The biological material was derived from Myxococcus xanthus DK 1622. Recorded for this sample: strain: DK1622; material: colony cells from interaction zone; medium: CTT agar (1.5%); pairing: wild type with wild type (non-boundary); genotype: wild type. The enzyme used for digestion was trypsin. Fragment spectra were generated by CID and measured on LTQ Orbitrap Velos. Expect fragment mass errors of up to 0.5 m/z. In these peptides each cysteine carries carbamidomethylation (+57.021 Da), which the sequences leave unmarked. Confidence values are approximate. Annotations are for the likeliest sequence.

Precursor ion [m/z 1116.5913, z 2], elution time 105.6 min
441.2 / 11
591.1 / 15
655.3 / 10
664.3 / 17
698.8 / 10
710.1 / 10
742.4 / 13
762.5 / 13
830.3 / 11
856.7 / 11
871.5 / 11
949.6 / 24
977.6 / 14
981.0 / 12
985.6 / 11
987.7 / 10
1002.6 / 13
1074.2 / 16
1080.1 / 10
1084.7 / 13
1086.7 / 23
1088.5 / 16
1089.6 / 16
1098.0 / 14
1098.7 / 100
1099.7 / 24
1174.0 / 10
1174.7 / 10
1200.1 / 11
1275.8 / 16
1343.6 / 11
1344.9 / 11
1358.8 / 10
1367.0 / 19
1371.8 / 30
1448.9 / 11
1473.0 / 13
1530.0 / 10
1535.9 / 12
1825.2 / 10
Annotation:
1371.8,y13
1086.7,y10
1275.8,b12
742.4,y7
856.7,y8
1358.8,b13-H2O
Candidate sequences:
#1 VQAGQDVYATLETNQGAIVVR 90%
PTMs: none; Molecular formula: C96H158N28O33; Monoisotopic mass: 2231.1546 Da; Precursor error: +6.0 ppm; Explained intensity: 16%; Bonds covered: 5 of 20; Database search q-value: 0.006; From protein: Peptidyl-prolyl cis-trans isomerase (MXAN_1176, Q1DD37); Measured neutral mass: 2231.168 Da; Order not shown by the fragments: V1-Y8, A9-L11, Q15-R21